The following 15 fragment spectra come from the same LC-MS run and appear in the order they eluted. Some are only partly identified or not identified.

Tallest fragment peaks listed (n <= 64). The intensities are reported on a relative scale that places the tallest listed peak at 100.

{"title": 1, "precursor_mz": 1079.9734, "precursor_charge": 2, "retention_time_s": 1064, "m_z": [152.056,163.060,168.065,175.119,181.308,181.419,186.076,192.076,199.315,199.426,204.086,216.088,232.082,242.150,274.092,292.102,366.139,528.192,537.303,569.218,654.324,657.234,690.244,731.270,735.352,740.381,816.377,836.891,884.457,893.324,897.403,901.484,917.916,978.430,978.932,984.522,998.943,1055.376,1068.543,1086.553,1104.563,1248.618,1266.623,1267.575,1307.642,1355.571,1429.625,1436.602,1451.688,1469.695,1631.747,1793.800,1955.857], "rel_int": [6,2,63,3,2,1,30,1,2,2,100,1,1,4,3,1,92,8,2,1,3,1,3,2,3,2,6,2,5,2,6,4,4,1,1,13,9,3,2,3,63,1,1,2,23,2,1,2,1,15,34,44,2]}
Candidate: LQLSNGNR with an N-glycan of about 1257 Da, composition not settled
Estimated confidence: 90%
Explained peaks: {"168.065": "HexNAc-2H2O oxonium", "175.119": "y1", "186.076": "HexNAc-H2O oxonium", "204.086": "HexNAc oxonium", "242.150": "b2", "366.139": "HexHexNAc oxonium", "528.192": "Hex2HexNAc oxonium", "654.324": "Y2²⁺", "735.352": "Y3²⁺", "816.377": "Y4²⁺", "897.403": "Y5²⁺", "901.484": "Y0", "1104.563": "Y1", "1307.642": "Y2", "1469.695": "Y3", "1631.747": "Y4", "1793.800": "Y5"}

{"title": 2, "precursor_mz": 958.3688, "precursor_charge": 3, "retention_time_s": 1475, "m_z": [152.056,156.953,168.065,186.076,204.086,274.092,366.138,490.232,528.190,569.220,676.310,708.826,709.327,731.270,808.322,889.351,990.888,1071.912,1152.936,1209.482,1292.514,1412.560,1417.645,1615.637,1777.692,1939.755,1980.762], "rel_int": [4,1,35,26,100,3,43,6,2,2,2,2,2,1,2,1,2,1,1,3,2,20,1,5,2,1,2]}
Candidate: VN(HexNAc5Hex4)C(cam)C(cam)WPMDK
Estimated confidence: 90%
Calculated mass: 2872.0858 Da
Bond coverage: 2 of 8
Explained peaks: {"168.065": "HexNAc-2H2O oxonium", "186.076": "HexNAc-H2O oxonium", "204.086": "HexNAc oxonium", "366.138": "HexHexNAc oxonium", "490.232": "y4", "528.190": "Hex2HexNAc oxonium", "676.310": "y5", "808.322": "Y2²⁺", "889.351": "Y3²⁺", "1209.482": "Y0", "1412.560": "Y1", "1615.637": "Y2", "1777.692": "Y3", "1939.755": "Y4"}

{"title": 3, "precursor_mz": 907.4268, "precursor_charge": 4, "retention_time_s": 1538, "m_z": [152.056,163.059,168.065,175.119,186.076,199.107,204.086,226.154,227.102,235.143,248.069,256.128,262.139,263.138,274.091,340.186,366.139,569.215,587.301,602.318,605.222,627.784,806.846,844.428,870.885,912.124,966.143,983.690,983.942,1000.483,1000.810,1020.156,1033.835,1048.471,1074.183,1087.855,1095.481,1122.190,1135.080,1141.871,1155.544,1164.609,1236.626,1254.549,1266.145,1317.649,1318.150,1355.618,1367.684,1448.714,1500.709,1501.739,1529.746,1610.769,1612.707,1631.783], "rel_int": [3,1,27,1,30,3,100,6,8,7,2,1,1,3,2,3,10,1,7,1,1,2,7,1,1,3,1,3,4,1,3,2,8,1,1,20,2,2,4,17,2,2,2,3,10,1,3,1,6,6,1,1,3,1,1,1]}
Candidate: VYPELPKPSISSN(HexNAc4Hex3)NSKPVEDK
Estimated confidence: 90%
Calculated mass: 3625.6769 Da
Bond coverage: 6 of 20
Explained peaks: {"168.065": "HexNAc-2H2O oxonium", "186.076": "HexNAc-H2O oxonium", "199.107": "internal-PE-CO", "204.086": "HexNAc oxonium", "226.154": "internal-PK", "227.102": "internal-PE", "235.143": "a2", "262.139": "y2", "263.138": "b2", "340.186": "internal-PEL", "366.139": "HexHexNAc oxonium", "587.301": "y5", "602.318": "b5", "844.428": "Y1³⁺", "912.124": "Y2³⁺", "966.143": "Y3³⁺", "1020.156": "Y4³⁺", "1074.183": "Y5³⁺", "1164.609": "Y0²⁺", "1266.145": "Y1²⁺", "1317.649": "y12", "1367.684": "Y2²⁺", "1448.714": "Y3²⁺", "1501.739": "y14", "1529.746": "Y4²⁺", "1610.769": "Y5²⁺"}

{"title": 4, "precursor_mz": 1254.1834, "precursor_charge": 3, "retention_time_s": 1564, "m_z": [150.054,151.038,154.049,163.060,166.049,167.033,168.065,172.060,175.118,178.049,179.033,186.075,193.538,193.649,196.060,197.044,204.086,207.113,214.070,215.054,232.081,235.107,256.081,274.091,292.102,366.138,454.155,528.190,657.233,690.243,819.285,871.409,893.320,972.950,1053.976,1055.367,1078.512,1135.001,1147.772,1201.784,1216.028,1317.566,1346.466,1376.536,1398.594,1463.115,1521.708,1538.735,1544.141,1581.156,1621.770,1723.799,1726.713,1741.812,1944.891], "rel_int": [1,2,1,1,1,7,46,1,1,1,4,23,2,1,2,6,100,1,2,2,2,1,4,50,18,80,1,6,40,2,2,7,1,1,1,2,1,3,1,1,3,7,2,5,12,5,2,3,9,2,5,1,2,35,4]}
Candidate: no confident match

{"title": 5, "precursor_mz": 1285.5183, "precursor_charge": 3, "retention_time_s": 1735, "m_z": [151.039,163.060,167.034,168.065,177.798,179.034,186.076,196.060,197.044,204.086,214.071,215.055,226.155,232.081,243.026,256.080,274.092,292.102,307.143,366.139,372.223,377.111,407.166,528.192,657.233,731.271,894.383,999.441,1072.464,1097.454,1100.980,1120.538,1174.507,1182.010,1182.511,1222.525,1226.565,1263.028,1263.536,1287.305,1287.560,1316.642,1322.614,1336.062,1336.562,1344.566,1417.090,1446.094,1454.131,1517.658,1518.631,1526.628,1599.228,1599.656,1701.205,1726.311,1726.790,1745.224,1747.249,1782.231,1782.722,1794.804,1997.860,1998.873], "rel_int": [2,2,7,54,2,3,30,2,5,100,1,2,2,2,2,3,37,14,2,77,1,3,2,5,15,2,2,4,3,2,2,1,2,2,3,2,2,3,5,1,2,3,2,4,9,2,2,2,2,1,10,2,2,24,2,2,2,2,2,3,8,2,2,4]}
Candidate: TC(cam)DWLPKPN(HexNAc4Hex5Fuc1NeuAc1)MSASC(cam)K
Estimated confidence: 90%
Calculated mass: 3853.5248 Da
Bond coverage: 3 of 14
Explained peaks: {"168.065": "HexNAc-2H2O oxonium", "186.076": "HexNAc-H2O oxonium", "204.086": "HexNAc oxonium", "226.155": "internal-PK", "274.092": "NeuAc-H2O oxonium", "292.102": "NeuAc oxonium", "307.143": "y2", "366.139": "HexHexNAc oxonium", "377.111": "b3", "528.192": "Hex2HexNAc oxonium", "657.233": "HexHexNAcNeuAc oxonium", "894.383": "y8", "999.441": "Y1²⁺", "1072.464": "Y1+Fuc²⁺", "1100.980": "Y2²⁺", "1182.010": "Y3²⁺", "1182.511": "Y3²⁺+i", "1263.028": "Y4²⁺", "1263.536": "Y4²⁺+i", "1794.804": "Y0", "1997.860": "Y1", "1998.873": "Y1+i"}

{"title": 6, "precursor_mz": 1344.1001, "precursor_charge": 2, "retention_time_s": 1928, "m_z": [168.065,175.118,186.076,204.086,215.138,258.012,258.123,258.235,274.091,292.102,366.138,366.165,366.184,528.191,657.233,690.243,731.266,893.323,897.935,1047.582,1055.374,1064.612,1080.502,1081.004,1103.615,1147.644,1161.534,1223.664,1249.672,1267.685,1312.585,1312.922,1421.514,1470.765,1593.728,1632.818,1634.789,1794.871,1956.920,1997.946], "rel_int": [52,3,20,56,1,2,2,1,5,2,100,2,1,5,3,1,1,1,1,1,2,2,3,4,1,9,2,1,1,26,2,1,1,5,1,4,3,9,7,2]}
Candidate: TLTLFNVTR with an N-glycan of about 1623 Da, composition not settled
Estimated confidence: 90%
Explained peaks: {"168.065": "HexNAc-2H2O oxonium", "175.118": "y1", "186.076": "HexNAc-H2O oxonium", "204.086": "HexNAc oxonium", "215.138": "b2", "366.138": "HexHexNAc oxonium", "528.191": "Hex2HexNAc oxonium", "897.935": "Y4²⁺", "1064.612": "Y0", "1267.685": "Y1", "1470.765": "Y2", "1632.818": "Y3", "1794.871": "Y4", "1956.920": "Y5"}

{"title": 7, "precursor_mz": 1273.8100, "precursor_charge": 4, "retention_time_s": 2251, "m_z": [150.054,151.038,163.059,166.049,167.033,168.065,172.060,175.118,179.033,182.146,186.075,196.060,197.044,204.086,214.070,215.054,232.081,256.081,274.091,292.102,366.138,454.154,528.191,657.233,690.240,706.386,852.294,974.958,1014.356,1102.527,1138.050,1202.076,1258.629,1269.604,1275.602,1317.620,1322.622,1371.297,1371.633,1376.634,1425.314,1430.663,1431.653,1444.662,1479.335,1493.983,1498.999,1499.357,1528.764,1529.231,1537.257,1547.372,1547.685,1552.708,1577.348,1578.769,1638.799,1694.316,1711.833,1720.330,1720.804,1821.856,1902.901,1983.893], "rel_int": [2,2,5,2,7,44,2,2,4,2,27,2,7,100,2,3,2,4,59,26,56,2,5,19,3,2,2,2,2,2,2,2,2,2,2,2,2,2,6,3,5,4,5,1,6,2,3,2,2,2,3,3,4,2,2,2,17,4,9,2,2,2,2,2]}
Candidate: VN(HexNAc3Hex6Fuc1NeuAc1)GTWLQAGVVSWGEGC(cam)AQPNRPGIYTR
Estimated confidence: 90%
Calculated mass: 5091.2072 Da
Bond coverage: 7 of 27
Explained peaks: {"168.065": "HexNAc-2H2O oxonium", "175.118": "y1", "186.075": "HexNAc-H2O oxonium", "204.086": "HexNAc oxonium", "274.091": "NeuAc-H2O oxonium", "292.102": "NeuAc oxonium", "366.138": "HexHexNAc oxonium", "528.191": "Hex2HexNAc oxonium", "657.233": "HexHexNAcNeuAc oxonium", "706.386": "y6", "974.958": "y17²⁺", "1102.527": "y20²⁺", "1138.050": "y21²⁺", "1202.076": "y22²⁺", "1258.629": "y23²⁺", "1322.622": "Y5³⁺", "1537.257": "Y0²⁺", "1638.799": "Y1²⁺", "1711.833": "Y1+Fuc²⁺", "1983.893": "b19-NH3"}

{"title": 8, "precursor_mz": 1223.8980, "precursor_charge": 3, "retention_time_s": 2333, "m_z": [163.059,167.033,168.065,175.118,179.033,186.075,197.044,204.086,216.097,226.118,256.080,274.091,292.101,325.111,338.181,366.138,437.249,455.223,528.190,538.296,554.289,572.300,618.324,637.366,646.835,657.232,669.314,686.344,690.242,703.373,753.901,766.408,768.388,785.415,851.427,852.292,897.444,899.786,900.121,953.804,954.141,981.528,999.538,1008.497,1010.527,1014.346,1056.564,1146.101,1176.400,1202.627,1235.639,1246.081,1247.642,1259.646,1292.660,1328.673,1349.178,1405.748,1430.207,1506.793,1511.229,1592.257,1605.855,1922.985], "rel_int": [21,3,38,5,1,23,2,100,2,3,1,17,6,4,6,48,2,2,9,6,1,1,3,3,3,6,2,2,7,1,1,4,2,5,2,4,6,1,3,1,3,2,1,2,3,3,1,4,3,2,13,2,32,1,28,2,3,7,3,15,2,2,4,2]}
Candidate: VSVNTANVTLGPQLMEVTVYR, glycosylated (about 1378 Da of glycan, composition uncertain)
Estimated confidence: 90%
Explained peaks: {"168.065": "HexNAc-2H2O oxonium", "175.118": "y1", "186.075": "HexNAc-H2O oxonium", "204.086": "HexNAc oxonium", "216.097": "internal-NT", "226.118": "internal-PQ", "338.181": "y2", "366.138": "HexHexNAc oxonium", "437.249": "y3", "528.190": "Hex2HexNAc oxonium", "538.296": "y4", "554.289": "b6-H2O", "572.300": "b6", "618.324": "y10²⁺", "637.366": "y5", "646.835": "y11²⁺", "669.314": "b7-NH3", "686.344": "b7", "703.373": "y12²⁺", "753.901": "y13²⁺", "766.408": "y6", "768.388": "b8-NH3", "785.415": "b8", "897.444": "y7", "899.786": "Y2³⁺", "900.121": "Y2³⁺+i", "953.804": "Y3³⁺", "954.141": "Y3³⁺+i", "981.528": "b10-H2O", "999.538": "b10", "1010.527": "y8", "1056.564": "b11", "1146.101": "Y0²⁺", "1235.639": "y10", "1247.642": "Y1²⁺", "1292.660": "y11", "1349.178": "Y2²⁺", "1405.748": "y12", "1430.207": "Y3²⁺", "1506.793": "y13", "1511.229": "Y4²⁺", "1592.257": "Y5²⁺", "1605.855": "y14"}

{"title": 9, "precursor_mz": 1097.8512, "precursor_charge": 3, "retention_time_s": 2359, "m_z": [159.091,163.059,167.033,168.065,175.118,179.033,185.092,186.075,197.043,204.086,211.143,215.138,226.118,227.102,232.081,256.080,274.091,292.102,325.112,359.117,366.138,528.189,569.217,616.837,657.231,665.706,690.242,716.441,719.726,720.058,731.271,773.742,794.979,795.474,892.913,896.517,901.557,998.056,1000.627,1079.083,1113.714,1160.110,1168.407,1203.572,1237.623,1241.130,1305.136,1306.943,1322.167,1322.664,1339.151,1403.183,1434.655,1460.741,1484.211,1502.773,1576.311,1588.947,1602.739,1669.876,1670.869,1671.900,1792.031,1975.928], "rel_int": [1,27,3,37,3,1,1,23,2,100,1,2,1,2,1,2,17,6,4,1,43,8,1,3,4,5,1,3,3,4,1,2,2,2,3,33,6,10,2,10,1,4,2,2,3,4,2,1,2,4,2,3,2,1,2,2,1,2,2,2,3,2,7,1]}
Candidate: LNFTLVGKPLLAFR, glycosylated (about 1703 Da of glycan, composition uncertain)
Estimated confidence: 90%
Explained peaks: {"168.065": "HexNAc-2H2O oxonium", "175.118": "y1", "186.075": "HexNAc-H2O oxonium", "204.086": "HexNAc oxonium", "211.143": "internal-PL", "215.138": "internal-TL", "366.138": "HexHexNAc oxonium", "528.189": "Hex2HexNAc oxonium", "665.706": "Y2³⁺", "716.441": "y6", "719.726": "Y3³⁺", "720.058": "Y3³⁺+i", "773.742": "Y4³⁺", "794.979": "Y0²⁺", "795.474": "Y0²⁺+i", "896.517": "Y1²⁺", "901.557": "y8", "998.056": "Y2²⁺", "1000.627": "y9", "1079.083": "Y3²⁺", "1113.714": "y10", "1160.110": "Y4²⁺", "1241.130": "Y5²⁺", "1588.947": "Y0", "1792.031": "Y1"}

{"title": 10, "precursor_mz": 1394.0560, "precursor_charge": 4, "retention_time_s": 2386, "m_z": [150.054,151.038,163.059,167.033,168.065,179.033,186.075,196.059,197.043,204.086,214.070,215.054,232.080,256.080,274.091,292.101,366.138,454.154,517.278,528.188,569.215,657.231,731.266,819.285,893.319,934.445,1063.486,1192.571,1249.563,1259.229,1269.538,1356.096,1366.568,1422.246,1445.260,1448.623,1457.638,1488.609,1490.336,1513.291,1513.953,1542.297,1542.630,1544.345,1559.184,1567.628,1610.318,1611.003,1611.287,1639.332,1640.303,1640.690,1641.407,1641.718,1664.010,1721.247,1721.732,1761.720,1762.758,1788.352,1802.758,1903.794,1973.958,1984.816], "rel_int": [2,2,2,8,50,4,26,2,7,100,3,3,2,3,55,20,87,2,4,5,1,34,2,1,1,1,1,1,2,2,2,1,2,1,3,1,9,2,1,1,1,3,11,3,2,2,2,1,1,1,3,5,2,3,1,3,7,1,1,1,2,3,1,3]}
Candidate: unknown

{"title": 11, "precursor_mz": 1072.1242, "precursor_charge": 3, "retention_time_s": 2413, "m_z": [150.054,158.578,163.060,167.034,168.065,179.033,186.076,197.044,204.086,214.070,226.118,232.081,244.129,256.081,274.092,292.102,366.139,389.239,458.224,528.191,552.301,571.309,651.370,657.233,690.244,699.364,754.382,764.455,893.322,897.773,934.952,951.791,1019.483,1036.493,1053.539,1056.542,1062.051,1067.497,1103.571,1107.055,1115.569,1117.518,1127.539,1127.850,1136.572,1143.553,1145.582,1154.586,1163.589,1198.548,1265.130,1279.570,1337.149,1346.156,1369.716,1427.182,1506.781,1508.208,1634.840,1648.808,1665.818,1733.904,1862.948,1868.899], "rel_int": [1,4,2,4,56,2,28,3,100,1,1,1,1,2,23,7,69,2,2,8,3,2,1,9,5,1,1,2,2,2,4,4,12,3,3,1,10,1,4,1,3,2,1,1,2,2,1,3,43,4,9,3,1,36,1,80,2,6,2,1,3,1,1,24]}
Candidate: DN(HexNAc3Hex4NeuAc1)ATEEEILVYLEK
Estimated confidence: 90%
Calculated mass: 3213.3593 Da
Bond coverage: 4 of 13
Explained peaks: {"168.065": "HexNAc-2H2O oxonium", "186.076": "HexNAc-H2O oxonium", "204.086": "HexNAc oxonium", "274.092": "NeuAc-H2O oxonium", "292.102": "NeuAc oxonium", "366.139": "HexHexNAc oxonium", "389.239": "y3", "528.191": "Hex2HexNAc oxonium", "552.301": "y4", "651.370": "y5", "657.233": "HexHexNAcNeuAc oxonium", "764.455": "y6", "934.952": "Y1²⁺", "1036.493": "Y2²⁺", "1117.518": "Y3²⁺", "1198.548": "Y4²⁺", "1279.570": "Y5²⁺", "1665.818": "Y0", "1868.899": "Y1"}

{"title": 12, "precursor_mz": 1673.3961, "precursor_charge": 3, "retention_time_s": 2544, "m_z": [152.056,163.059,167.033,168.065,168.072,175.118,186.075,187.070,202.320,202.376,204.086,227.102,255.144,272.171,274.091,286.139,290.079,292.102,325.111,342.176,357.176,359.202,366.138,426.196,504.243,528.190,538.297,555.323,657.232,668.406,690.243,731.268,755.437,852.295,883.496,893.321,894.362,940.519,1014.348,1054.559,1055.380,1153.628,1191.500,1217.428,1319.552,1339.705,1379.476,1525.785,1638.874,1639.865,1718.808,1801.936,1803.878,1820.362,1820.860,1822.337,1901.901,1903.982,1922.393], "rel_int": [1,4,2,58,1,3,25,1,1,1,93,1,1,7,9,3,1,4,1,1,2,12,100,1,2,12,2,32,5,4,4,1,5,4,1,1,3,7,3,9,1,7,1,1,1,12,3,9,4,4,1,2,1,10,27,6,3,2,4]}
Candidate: DAVAFTC(cam)EPEAQNTTYLWWVNGQSLPVSPR plus an N-glycan near 1582 Da; its composition is open
Estimated confidence: 90%
Explained peaks: {"168.065": "HexNAc-2H2O oxonium", "175.118": "y1", "186.075": "HexNAc-H2O oxonium", "187.070": "b2", "204.086": "HexNAc oxonium", "227.102": "internal-EP", "255.144": "y2-NH3", "272.171": "y2", "286.139": "b3", "290.079": "internal-C(cam)E", "342.176": "y3-NH3", "357.176": "b4", "359.202": "y3", "366.138": "HexHexNAc oxonium", "426.196": "internal-PEAQ", "504.243": "b5", "528.190": "Hex2HexNAc oxonium", "538.297": "y5-NH3", "555.323": "y5", "668.406": "y6", "755.437": "y7", "883.496": "y8", "894.362": "b8", "940.519": "y9", "1054.559": "y10", "1153.628": "y11", "1191.500": "b11", "1319.552": "b12", "1339.705": "y12", "1525.785": "y13", "1638.874": "y14", "1639.865": "y14+i", "1718.808": "Y0²⁺", "1801.936": "y15", "1820.362": "Y1²⁺", "1820.860": "Y1²⁺+i"}

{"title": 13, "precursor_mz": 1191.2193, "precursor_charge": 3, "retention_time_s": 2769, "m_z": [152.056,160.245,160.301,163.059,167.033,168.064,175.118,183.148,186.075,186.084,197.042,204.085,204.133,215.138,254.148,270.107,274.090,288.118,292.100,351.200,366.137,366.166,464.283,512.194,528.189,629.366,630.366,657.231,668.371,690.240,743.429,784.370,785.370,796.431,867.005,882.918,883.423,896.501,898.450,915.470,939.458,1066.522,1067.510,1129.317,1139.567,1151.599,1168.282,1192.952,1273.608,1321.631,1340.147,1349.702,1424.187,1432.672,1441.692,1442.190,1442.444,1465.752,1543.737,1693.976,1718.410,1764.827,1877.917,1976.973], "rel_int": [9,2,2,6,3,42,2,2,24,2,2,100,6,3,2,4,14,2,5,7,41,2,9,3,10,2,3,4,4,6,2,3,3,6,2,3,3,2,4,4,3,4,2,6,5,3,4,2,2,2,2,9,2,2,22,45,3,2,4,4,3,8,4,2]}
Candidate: GTEVNTTVIGENDPIDEVQGFLFGK carrying about 892 Da of N-glycan of unsettled composition
Estimated confidence: 90%
Explained peaks: {"168.064": "HexNAc-2H2O oxonium", "186.075": "HexNAc-H2O oxonium", "186.084": "internal-QG", "204.085": "HexNAc oxonium", "204.133": "y2", "270.107": "b3-H2O", "288.118": "b3", "351.200": "y3", "366.137": "HexHexNAc oxonium", "464.283": "y4", "528.189": "Hex2HexNAc oxonium", "668.371": "y6", "784.370": "b8-H2O", "796.431": "y7", "882.918": "y16²⁺", "883.423": "y16²⁺+i", "898.450": "b9-NH3", "915.470": "b9", "939.458": "y17²⁺", "1139.567": "y10", "1340.147": "Y0²⁺", "1349.702": "y12", "1441.692": "Y1²⁺", "1442.190": "Y1²⁺+i", "1764.827": "y16", "1877.917": "y17", "1976.973": "y18"}

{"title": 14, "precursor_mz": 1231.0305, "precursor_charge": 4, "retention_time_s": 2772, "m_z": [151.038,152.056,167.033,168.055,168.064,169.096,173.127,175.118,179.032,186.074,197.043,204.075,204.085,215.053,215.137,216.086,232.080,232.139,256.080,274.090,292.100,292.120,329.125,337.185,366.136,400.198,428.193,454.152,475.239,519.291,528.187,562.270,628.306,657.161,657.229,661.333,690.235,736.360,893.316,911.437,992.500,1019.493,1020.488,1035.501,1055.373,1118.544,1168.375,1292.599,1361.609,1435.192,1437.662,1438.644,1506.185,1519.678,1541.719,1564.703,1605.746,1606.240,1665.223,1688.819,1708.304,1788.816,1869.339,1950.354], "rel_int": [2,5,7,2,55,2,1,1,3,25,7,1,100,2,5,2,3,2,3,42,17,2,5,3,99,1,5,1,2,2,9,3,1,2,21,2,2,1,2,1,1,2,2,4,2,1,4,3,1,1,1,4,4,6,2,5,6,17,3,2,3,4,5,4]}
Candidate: SIPAC(cam)VPWSPYLFQPN(HexNAc4Hex5NeuAc1)DTC(cam)IVSGWGR
Estimated confidence: 90%
Calculated mass: 4920.0927 Da
Bond coverage: 9 of 25
Explained peaks: {"168.064": "HexNAc-2H2O oxonium", "169.096": "internal-PA", "173.127": "a2", "175.118": "y1", "186.074": "HexNAc-H2O oxonium", "204.085": "HexNAc oxonium", "232.139": "y2", "274.090": "NeuAc-H2O oxonium", "292.100": "NeuAc oxonium", "329.125": "internal-PAC(cam)", "366.136": "HexHexNAc oxonium", "428.193": "internal-PAC(cam)V", "475.239": "y4", "528.187": "Hex2HexNAc oxonium", "562.270": "y5", "628.306": "b6", "657.229": "HexHexNAcNeuAc oxonium", "661.333": "y6", "911.437": "b8", "1035.501": "y9", "1361.609": "y12", "1605.746": "Y1²⁺", "1606.240": "Y1²⁺+i", "1869.339": "Y4²⁺", "1950.354": "Y5²⁺"}

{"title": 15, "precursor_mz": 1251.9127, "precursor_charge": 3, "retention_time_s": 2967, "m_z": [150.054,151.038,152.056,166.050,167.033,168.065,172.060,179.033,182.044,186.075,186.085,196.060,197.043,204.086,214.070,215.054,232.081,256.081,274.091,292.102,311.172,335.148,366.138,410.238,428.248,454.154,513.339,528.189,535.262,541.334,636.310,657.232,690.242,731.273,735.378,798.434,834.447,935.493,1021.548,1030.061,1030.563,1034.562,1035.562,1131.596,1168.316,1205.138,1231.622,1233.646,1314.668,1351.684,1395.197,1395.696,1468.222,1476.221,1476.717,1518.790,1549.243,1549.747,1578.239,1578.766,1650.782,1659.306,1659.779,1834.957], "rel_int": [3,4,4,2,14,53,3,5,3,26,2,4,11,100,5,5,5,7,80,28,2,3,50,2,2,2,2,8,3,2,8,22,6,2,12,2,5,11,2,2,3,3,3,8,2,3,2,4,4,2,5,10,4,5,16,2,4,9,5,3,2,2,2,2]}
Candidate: GIASVLQELNVTVVTSLC(cam)R carrying about 1695 Da of N-glycan of unsettled composition
Estimated confidence: 90%
Explained peaks: {"168.065": "HexNAc-2H2O oxonium", "186.075": "HexNAc-H2O oxonium", "204.086": "HexNAc oxonium", "274.091": "NeuAc-H2O oxonium", "292.102": "NeuAc oxonium", "311.172": "b4-H2O", "335.148": "y2", "366.138": "HexHexNAc oxonium", "410.238": "b5-H2O", "428.248": "b5", "513.339": "a6", "528.189": "Hex2HexNAc oxonium", "535.262": "y4", "541.334": "b6", "636.310": "y5", "657.232": "HexHexNAcNeuAc oxonium", "735.378": "y6", "798.434": "b8", "834.447": "y7", "935.493": "y8", "1030.061": "Y0²⁺", "1030.563": "Y0²⁺+i", "1034.562": "y9", "1035.562": "y9+i", "1395.197": "Y4²⁺", "1395.696": "Y4²⁺+i", "1476.221": "Y5²⁺", "1476.717": "Y5²⁺+i", "1518.790": "y13"}

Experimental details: Proteolysis was carried out with trypsin. Ions fragmented via HCD.